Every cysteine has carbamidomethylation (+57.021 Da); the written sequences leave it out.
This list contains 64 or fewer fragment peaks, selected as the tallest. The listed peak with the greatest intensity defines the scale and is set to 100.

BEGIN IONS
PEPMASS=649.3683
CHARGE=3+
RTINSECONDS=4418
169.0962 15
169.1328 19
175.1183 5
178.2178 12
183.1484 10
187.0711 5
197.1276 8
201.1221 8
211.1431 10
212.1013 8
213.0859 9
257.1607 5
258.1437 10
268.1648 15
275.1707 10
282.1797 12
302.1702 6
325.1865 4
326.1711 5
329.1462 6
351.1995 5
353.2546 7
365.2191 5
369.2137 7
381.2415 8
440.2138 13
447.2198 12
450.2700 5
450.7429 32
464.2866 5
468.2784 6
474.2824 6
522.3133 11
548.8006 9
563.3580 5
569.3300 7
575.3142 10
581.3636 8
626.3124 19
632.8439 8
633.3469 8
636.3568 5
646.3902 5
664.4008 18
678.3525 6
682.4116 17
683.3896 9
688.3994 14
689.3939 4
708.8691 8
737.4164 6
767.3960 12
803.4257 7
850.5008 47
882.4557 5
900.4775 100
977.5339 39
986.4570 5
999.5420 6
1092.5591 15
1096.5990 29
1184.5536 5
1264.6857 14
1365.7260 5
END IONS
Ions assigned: 275.1707 [y2+ +QK], 447.2198 [y4+ +GD], 575.3142 [y5+ +K], 688.3994 [y6+ +I], 803.4257 [y7+ +D], 900.4775 [y8+ +P], 450.7429 [y8++], 999.5420 [y9+ +V], 1096.5990 [y10+ +P], 548.8006 [y10++], 1264.6857 [y12+ +PA], 632.8439 [y12++], 1365.7260 [y13+ +T], 211.1431 [b2+ +LP], 282.1797 [b3+ +A], 581.3636 [b6+ +VTV], 682.4116 [b7+ +T], 850.5008 [b9+ +PA], 257.1607 [y2-H2O+], 258.1437 [y2-NH3+], 882.4557 [y8-H2O+], 464.2866 [b5-H2O+], 563.3580 [b6-H2O+], 664.4008 [b7-H2O+], 183.1484 [a2+], 169.0962 [internal PA], 169.1328 [internal PV-CO], 197.1276 [internal PV], 201.1221 [internal VT], 213.0859 [internal PD], 268.1648 [internal PAV], 302.1702 [internal TVT], 326.1711 [internal PDI], 365.2191 [internal PAPV], 369.2137 [internal PAVT], 468.2784 [internal PAVTV], 569.3300 [internal PAVTVT], 626.3124 [internal PDIKGD], 633.3469 [y12++ isotope]
Putative peptide: LPAVTVTPAPVPDIKGDQK
P(correct): 0.99
Could also be: none
Modifications: none
Intensity explained: 72%
Backbone bonds with an ion: 12 of 18
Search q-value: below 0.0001
Protein: Sodium/potassium/calcium exchanger 1 (SLC24A1, O60721)
Location: 720-738
Another precursor seems to contribute: AAADSDPNLDPLMNPHIR [z=3] - 175.1183 [y1+], 329.1462 [b4+], 522.3133 [y4+], 636.3568 [y5+], 767.3960 [y6+], 977.5339 [y8+], 1092.5591 [y9+]

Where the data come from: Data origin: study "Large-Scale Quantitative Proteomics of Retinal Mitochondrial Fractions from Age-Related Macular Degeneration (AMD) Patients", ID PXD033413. This one is from Homo sapiens. Digestion enzyme: trypsin. Mass spectrometer: Orbitrap Fusion Lumos.